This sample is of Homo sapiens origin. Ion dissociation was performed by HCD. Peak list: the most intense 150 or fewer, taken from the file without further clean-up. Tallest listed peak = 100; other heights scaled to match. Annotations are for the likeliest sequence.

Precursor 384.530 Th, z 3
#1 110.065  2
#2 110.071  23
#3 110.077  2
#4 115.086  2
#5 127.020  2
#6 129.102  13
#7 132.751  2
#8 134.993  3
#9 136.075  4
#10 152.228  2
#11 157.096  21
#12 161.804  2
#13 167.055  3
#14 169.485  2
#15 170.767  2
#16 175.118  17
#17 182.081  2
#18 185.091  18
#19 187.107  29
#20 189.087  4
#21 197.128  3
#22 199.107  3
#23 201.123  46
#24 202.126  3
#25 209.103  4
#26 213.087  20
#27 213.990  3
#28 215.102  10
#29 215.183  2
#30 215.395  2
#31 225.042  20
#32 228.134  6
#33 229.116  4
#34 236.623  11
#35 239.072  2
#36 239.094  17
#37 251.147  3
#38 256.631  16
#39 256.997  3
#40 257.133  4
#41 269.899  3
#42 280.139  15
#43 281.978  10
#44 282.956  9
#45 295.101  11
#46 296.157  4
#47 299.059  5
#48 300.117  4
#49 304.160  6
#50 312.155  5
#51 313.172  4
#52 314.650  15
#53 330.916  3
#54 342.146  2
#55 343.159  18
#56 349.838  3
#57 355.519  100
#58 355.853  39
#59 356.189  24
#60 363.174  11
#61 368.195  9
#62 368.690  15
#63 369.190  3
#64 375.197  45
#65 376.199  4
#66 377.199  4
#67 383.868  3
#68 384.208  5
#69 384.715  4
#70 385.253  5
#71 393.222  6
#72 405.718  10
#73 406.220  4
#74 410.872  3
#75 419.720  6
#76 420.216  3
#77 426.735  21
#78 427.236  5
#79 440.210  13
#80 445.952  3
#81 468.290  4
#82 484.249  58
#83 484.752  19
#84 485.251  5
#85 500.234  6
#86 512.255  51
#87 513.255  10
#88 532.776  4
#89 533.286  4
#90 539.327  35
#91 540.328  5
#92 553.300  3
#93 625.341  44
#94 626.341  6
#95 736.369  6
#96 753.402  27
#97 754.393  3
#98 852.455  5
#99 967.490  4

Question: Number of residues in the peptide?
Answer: The peptide has 10 residues.

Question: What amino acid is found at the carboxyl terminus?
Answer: The residue is arginine (R).

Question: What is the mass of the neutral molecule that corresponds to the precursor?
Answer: Mass (neutral) 1150.568 Da, computed as (m/z − 1.00728) × 3.

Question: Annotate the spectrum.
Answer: 355.519 (y9³⁺), 484.249 (y8²⁺), 512.255 (y4), 375.197 (y3), 625.341 (y5), 355.853 (y9³⁺ M+1), 187.107 (internal DV-CO), 753.402 (y6), 356.189 (y9³⁺ M+2), 110.071 (Imm-H), 157.096 (a2), 426.735 (y7²⁺), 213.087 (internal PD), 484.752 (y8²⁺ M+1), 343.159 (internal DVQ), 185.091 (b2), 175.118 (y1), 256.631 (y4²⁺), 368.690 (y6-NH3²⁺), 440.210 (internal PDVQ), 215.102 (internal DV), 513.255 (y4 M+1), 368.195 (y6-H2O²⁺), 626.341 (y5 M+1), 304.160 (y2), 736.369 (y6-NH3), 228.134 (internal VQ), 312.155 (internal PDV), 485.251 (y8²⁺ M+2), 427.236 (y7²⁺ M+1), 532.776 (y9²⁺), 376.199 (y3 M+1), 313.172 (y5²⁺), 257.133 (y4²⁺ M+1), 967.490 (y8), 209.103 (internal HA), 300.117 (b3), 369.190 (y6-NH3²⁺ M+1), 553.300 (internal PDVQI), 251.147 (internal IH)

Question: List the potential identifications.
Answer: SPDVQIHAER (prob. 99%)